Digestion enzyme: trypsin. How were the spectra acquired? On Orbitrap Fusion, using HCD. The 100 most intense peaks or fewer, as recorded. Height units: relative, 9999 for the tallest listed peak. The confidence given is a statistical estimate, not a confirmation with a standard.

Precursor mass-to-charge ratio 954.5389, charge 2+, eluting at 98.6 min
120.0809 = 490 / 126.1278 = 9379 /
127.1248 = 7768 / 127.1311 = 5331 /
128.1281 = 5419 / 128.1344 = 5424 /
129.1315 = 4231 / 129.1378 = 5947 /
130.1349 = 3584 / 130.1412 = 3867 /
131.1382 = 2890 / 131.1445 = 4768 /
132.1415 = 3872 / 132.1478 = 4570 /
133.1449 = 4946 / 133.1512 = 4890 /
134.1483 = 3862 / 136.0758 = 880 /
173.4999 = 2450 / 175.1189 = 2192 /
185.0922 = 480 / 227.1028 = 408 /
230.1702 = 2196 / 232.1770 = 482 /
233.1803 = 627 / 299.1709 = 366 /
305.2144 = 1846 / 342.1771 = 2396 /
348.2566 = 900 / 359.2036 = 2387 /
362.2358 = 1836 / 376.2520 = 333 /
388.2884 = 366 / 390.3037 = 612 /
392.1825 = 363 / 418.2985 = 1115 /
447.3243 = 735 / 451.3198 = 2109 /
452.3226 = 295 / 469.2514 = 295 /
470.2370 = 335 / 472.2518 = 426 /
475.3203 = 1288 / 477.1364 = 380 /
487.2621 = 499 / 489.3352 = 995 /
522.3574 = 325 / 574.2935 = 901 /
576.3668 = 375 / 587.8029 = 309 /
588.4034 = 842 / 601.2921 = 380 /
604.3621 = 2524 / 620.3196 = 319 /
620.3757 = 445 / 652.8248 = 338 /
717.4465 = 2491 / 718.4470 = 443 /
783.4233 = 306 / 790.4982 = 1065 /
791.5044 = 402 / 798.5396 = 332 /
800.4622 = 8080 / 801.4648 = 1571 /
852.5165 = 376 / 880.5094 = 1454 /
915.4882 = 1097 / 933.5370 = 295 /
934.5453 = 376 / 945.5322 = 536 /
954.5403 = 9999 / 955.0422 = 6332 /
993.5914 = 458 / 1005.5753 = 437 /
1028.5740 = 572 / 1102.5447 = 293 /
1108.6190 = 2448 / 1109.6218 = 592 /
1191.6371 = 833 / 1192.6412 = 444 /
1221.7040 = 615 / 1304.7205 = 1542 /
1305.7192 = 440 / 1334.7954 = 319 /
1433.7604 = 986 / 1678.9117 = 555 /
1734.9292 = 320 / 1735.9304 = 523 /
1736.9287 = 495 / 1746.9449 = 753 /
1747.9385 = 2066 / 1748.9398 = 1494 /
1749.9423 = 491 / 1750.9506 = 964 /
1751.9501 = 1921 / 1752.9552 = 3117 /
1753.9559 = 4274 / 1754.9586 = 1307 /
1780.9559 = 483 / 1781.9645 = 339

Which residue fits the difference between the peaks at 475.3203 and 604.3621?
Delta = 129.0418; match: glutamate (E) (residue mass 129.0426).

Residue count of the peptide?
14 residues long.

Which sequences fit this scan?
(tmtpro)-GLELYLDLLSQPSR
How sure: 0.99

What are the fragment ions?
175.1189 [y1], 359.2036 [y3], 487.2621 [y4], 574.2935 [y5], 800.4622 [y7], 915.4882 [y8], 1028.5740 [y9], 1191.6371 [y10], 1304.7205 [y11], 1433.7604 [y12], 362.2358 [b1], 475.3203 [b2], 604.3621 [b3], 717.4465 [b4], 880.5094 [b5], 993.5914 [b6], 1108.6190 [b7], 1221.7040 [b8], 1334.7954 [b9], 342.1771 [y3-NH3], 469.2514 [y4-H2O], 470.2370 [y4-NH3], 587.8029 [y10-NH3^2+], 447.3243 [a2], 576.3668 [a3], 852.5165 [a5], 945.5322 [precursor-H2O^2+], 954.5403 [precursor^2+], 185.0922 [int PS], 392.1825 [int YLD], 136.0758 [imm. Y], 305.2144 [cleaved tag], 126.1278 [reporter], 127.1248 [reporter], 127.1311 [reporter], 128.1281 [reporter], 128.1344 [reporter], 129.1315 [reporter], 129.1378 [reporter], 130.1349 [reporter], 130.1412 [reporter], 131.1382 [reporter], 131.1445 [reporter], 132.1415 [reporter], 132.1478 [reporter], 133.1449 [reporter], 133.1512 [reporter], 134.1483 [reporter], 718.4470 [b4 isotope], 801.4648 [y7 isotope], 955.0422 [precursor^2+ isotope], 1109.6218 [b7 isotope], 1192.6412 [y10 isotope], 1305.7192 [y11 isotope]